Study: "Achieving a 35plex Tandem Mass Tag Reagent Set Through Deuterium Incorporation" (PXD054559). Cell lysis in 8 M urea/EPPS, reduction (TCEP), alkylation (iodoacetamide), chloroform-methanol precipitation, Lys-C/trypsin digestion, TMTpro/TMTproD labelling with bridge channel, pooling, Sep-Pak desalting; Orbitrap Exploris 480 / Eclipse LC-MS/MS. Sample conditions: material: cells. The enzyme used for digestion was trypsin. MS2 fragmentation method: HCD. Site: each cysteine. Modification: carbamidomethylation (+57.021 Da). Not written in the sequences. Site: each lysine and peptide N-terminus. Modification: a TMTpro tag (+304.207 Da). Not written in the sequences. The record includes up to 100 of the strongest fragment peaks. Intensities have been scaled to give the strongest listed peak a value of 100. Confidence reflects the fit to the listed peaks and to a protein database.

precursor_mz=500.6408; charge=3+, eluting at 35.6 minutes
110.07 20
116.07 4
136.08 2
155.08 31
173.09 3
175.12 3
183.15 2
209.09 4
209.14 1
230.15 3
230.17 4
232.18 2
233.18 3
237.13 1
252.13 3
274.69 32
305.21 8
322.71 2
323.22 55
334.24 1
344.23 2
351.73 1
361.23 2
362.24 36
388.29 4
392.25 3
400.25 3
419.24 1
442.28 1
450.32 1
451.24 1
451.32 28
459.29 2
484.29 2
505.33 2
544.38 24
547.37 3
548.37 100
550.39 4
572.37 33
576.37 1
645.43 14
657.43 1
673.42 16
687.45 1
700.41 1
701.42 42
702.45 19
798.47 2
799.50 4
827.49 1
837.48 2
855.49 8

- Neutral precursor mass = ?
  In daltons, 1498.901, from (m/z − 1.00728) × 3.

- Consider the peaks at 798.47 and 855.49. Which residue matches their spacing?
  The observed gap, 57.02, agrees with the residue mass of glycine (G), 57.02.

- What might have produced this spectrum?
  GPLEPGPPK
Assignment confidence: confident

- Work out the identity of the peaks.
  155.08 int PG
252.13 int PGP
274.69 y2²⁺
305.21 intact tag
323.22 y3²⁺
334.24 a1
351.73 y4²⁺
362.24 b1
400.25 y5²⁺
451.32 y1
459.29 b2
544.38 a3
548.37 y2
572.37 b3
645.43 y3
673.42 a4
701.42 b4
702.45 y4
798.47 b5
799.50 y5
827.49 a6
837.48 b6-H2O
855.49 b6

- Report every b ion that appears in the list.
  b1, b2, b3, b4, b5 and b6.